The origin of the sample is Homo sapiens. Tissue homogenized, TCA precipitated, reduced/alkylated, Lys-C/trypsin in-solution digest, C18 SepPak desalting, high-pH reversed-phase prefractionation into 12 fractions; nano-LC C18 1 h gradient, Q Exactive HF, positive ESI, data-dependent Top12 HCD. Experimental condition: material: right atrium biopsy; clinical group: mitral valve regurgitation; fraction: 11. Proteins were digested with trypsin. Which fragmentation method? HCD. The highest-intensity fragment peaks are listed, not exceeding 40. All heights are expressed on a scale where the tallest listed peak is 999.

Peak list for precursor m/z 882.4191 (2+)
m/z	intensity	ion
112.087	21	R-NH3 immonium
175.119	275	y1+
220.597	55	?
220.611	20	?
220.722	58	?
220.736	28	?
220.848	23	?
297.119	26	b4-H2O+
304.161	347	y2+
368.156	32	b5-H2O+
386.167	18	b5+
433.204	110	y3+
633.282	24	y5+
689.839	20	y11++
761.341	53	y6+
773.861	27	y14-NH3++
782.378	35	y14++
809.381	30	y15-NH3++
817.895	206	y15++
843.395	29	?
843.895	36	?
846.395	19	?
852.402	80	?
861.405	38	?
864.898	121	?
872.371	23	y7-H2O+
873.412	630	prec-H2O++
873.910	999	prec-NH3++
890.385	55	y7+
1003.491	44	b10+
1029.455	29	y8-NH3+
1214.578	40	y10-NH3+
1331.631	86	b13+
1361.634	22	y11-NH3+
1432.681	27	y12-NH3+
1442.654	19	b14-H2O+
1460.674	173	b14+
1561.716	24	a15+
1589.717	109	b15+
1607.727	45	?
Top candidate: EAGGAFGKREQAEEER, very high
Modifications: none | Calculated mass: 1762.8234 Da | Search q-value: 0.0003 | Source protein: ATPase inhibitor, mitochondrial (ATP5IF1, Q9UII2) | Position in protein: 42-57 | Neutral mass: 1762.824 Da | Residues the ladder does not order: G3-A5, F6-R9, A12-E13